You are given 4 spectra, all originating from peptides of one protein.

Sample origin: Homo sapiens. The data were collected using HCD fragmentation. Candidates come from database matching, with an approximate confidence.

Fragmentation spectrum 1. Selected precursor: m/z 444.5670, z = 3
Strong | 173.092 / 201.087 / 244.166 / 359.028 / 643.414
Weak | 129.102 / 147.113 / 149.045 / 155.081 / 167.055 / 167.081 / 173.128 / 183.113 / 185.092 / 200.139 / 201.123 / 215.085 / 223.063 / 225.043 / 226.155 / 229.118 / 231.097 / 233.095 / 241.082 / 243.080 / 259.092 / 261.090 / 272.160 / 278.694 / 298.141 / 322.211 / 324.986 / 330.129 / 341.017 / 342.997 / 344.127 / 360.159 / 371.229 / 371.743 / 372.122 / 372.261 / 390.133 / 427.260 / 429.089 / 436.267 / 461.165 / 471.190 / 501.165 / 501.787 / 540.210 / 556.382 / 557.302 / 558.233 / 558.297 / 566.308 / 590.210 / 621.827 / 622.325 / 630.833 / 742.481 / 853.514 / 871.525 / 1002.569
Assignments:
- 129.102: y1-H2O
- 147.113: y1
- 173.092: a2
- 201.087: b2
- 226.155: y2-H2O
- 244.166: y2
- 272.160: internal SLA
- 278.694: y5 2+
- 322.211: y6 2+
- 330.129: b3
- 360.159: internal MEV
- 371.229: internal VSLA
- 371.743: y7 2+
- 372.122: internal EEM-H2O
- 372.261: y3
- 390.133: internal EEM
- 427.260: y8-H2O 2+
- 436.267: y8 2+
- 461.165: b4
- 501.787: y9 2+
- 556.382: y5
- 557.302: y10-H2O 2+
- 566.308: y10 2+
- 590.210: b5
- 621.827: y11-H2O 2+
- 622.325: y11-H2O 2+ M+1
- 630.833: y11 2+
- 643.414: y6
- 742.481: y7
- 853.514: y8-H2O
- 871.525: y8
- 1002.569: y9
Suggested sequence: AEEMEVSLAKPK
Estimated probability: 99%

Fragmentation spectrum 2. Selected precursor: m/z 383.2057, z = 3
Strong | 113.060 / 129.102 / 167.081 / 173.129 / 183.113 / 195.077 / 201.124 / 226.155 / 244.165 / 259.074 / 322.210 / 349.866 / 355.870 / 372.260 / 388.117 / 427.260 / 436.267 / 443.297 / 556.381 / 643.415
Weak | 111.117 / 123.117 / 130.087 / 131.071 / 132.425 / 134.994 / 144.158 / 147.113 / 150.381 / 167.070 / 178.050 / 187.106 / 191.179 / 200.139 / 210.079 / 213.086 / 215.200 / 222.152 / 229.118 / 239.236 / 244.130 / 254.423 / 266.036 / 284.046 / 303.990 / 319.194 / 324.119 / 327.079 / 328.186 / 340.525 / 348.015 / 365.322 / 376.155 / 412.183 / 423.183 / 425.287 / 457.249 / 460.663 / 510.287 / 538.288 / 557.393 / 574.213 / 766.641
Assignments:
- 129.102: y1-H2O
- 130.087: y1-NH3
- 147.113: y1
- 173.129: internal SL-CO
- 183.113: internal SL-H2O
- 187.106: internal VS
- 200.139: internal AK
- 201.124: internal SL
- 213.086: b2-CH4SO
- 222.152: y4 2+
- 226.155: y2-H2O
- 229.118: internal EV
- 244.165: y2
- 259.074: b2-H2O
- 322.210: y6 2+
- 372.260: y3
- 376.155: internal M[Oxidation]EV
- 388.117: b3-H2O
- 425.287: y4-H2O
- 427.260: y8-H2O 2+
- 436.267: y8 2+
- 443.297: y4
- 556.381: y5
- 574.213: b5-H2O
- 643.415: y6
Suggested sequence: EM[Oxidation]EVSLAKPK
Estimated probability: 99%

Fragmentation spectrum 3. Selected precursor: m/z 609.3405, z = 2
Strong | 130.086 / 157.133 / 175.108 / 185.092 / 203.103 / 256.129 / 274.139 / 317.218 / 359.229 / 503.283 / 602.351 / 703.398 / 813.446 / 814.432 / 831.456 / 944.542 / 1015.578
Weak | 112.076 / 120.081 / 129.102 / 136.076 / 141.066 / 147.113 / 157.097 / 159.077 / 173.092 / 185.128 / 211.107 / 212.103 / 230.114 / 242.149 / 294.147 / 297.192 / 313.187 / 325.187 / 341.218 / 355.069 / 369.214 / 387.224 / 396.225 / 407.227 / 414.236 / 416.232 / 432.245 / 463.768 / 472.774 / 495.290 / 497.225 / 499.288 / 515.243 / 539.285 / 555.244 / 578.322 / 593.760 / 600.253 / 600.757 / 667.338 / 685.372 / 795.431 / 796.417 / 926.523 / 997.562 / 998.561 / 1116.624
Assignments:
- 129.102: y1-H2O
- 130.086: y1-NH3
- 147.113: y1
- 157.133: internal AI-CO
- 173.092: internal TA
- 175.108: a2
- 185.092: b2-H2O
- 185.128: internal AI
- 203.103: b2
- 212.103: internal QT-H2O
- 230.114: internal QT
- 242.149: internal IQ
- 256.129: b3-H2O
- 274.139: b3
- 313.187: internal AIQ
- 317.218: y3
- 359.229: a4
- 369.214: b4-H2O
- 387.224: b4
- 407.227: y8-H2O 2+
- 414.236: y4-H2O
- 416.232: y8 2+
- 432.245: y4
- 463.768: y9-H2O 2+
- 472.774: y9 2+
- 499.288: y10-H2O 2+
- 503.283: y5
- 602.351: y6
- 703.398: y7
- 813.446: y8-H2O
- 814.432: y8-NH3
- 831.456: y8
- 926.523: y9-H2O
- 944.542: y9
- 997.562: y10-H2O
- 998.561: y10-NH3
- 1015.578: y10
- 1116.624: y11
Suggested sequence: TTAIQTVADGLK
Estimated probability: 99%

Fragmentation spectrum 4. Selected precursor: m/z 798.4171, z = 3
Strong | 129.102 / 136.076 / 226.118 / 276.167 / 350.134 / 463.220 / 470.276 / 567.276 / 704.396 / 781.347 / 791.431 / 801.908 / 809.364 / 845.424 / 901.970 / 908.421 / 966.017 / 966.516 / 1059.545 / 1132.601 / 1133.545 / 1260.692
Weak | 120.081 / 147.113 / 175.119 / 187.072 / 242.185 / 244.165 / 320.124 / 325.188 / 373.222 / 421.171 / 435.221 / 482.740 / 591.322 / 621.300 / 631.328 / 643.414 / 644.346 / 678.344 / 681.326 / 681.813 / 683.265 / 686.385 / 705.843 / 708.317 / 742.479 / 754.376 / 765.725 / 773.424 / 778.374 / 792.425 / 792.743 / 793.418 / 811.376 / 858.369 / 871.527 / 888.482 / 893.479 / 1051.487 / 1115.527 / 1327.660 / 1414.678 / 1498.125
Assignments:
- 120.081: imm. F
- 136.076: imm. Y
- 175.119: y1
- 226.118: internal PQ
- 242.185: internal KL
- 276.167: y2
- 325.188: internal PQV
- 373.222: internal PFK
- 435.221: a3
- 463.220: b3
- 470.276: internal PPFK
- 567.276: y10 2+
- 591.322: b4
- 631.328: y11 2+
- 644.346: y17 3+
- 686.385: b5-H2O
- 704.396: b5
- 708.317: y6
- 773.424: b6-H2O
- 791.431: b6
- 792.425: precursor-H2O 3+
- 792.743: precursor-NH3 3+
- 801.908: y14 2+
- 809.364: y7
- 845.424: y15 2+
- 888.482: b7
- 901.970: y16 2+
- 908.421: y8
- 966.017: y17 2+
- 966.516: y17 2+ M+1
- 1059.545: b18 2+
- 1115.527: y10-H2O
- 1132.601: b9
- 1133.545: y10
- 1260.692: b10
Suggested sequence: [Acetyl]-YEKKLSPPFKPQVTSETDTR
Estimated probability: 98%

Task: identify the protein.
RAC-alpha serine/threonine-protein kinase (AKT1, P31749).

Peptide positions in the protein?
TTAIQTVADGLK (100-111), AEEMEVSLAKPK (131-142), EMEVSLAKPK (133-142), YEKKLSPPFKPQVTSETDTR (417-436).

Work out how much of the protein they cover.
The peptides include 44 of the 480 residues of the protein (9%).